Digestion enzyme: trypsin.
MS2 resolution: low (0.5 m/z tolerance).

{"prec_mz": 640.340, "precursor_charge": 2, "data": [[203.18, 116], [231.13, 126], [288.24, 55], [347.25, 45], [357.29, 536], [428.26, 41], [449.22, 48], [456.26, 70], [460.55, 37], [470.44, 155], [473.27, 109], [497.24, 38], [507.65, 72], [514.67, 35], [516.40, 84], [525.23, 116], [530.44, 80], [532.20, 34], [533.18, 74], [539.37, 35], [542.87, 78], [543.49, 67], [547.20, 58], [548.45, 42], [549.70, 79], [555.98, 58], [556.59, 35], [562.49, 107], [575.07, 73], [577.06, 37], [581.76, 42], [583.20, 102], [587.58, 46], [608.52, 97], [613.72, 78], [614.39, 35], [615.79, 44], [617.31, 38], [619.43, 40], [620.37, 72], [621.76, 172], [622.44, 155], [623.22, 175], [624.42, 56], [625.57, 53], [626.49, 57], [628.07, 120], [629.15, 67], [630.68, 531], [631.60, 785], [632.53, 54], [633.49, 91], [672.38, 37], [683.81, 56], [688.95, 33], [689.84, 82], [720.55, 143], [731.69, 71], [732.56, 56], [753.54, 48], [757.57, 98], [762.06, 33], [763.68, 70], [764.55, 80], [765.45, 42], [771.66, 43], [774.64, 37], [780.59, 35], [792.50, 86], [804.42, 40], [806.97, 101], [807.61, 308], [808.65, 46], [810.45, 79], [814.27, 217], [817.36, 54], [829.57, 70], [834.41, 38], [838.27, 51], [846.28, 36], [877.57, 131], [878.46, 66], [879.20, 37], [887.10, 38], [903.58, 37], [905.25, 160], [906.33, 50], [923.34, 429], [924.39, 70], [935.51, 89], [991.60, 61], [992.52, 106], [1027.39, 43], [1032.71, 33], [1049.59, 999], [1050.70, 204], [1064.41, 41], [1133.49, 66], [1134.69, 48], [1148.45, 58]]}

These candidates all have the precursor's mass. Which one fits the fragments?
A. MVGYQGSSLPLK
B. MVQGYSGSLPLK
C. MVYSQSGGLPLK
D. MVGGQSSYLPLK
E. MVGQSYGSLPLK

Selected: D, MVGGQSSYLPLK. Count of matched b and y ions: 14 for A, 11 for B, 11 for C, 18 for D and 14 for E.

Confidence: 0.99
Interpreted peaks: y3 357.29, y4 470.44, y5 633.49, y6 720.55, y7 807.61, y8 935.51, y9 992.52, y10 1049.59, y10++ 525.23, b2 231.13, b3 288.24, b5 473.27, b8 810.45, b9 923.34, b11 1133.49, y10-H2O++ 516.40, b5-NH3 456.26, b8-H2O 792.50, a2 203.18, precursor-H2O++ 631.60, y7 13C 808.65, b9 13C 924.39, y10 13C 1050.70